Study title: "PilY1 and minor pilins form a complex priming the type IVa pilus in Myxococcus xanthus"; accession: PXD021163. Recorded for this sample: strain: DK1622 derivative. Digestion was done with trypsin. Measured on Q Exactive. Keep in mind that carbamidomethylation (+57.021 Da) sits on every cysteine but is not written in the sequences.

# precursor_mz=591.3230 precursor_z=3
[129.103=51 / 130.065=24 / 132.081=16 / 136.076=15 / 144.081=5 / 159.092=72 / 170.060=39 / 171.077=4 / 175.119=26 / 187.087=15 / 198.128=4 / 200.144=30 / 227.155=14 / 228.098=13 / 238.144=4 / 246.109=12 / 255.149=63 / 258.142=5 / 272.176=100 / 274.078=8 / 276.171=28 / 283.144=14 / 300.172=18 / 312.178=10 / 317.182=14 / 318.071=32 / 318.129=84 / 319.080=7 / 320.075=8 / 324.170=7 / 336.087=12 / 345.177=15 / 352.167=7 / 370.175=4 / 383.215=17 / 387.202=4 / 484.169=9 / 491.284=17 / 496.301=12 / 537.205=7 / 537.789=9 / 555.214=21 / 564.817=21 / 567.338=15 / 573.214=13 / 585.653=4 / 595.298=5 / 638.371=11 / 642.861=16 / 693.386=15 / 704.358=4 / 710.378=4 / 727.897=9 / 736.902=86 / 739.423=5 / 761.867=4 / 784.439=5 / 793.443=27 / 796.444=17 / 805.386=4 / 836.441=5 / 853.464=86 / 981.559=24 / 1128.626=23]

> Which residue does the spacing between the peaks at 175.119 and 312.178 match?
With a residue mass of 137.059, histidine (H) matches the gap of 137.059.

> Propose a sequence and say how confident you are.
1. WLSTGVFKGGTAALAHR: 99%

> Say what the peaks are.
272.176 (a2); 736.902 (y15^2+); 853.464 (y9); 159.092 (imm. W); 276.171 (int(FK)); 793.443 (y16^2+); 175.119 (y1); 981.559 (y10); 1128.626 (y11); 564.817 (y11^2+); 300.172 (b2); 383.215 (y3); 796.444 (y8); 491.284 (y10^2+); 642.861 (y13^2+); 693.386 (y14^2+); 345.177 (int(STGV)); 567.338 (y5); 228.098 (int(STG-18)); 246.109 (int(STG)); 496.301 (y4); 638.371 (y6); 312.178 (y2); 727.897 (y15-18^2+); 258.142 (int(TGV)); 739.423 (y7); 784.439 (y16-18^2+); 836.441 (y9-17); 387.202 (b3); 585.653 (parent-17^3+)

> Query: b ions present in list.
b2 and b3.

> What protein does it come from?
Lipoprotein (MXAN_6709, Q1CXP7), residues 183 to 199.

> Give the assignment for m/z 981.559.
m/z 981.559 represents y10, namely the last 10 residues (KGGTAALAHR), charge 1+.

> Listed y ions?
y1, y2, y3, y4, y5, y6, y7, y8, y9, y10, y11, y13, y14, y15 and y16.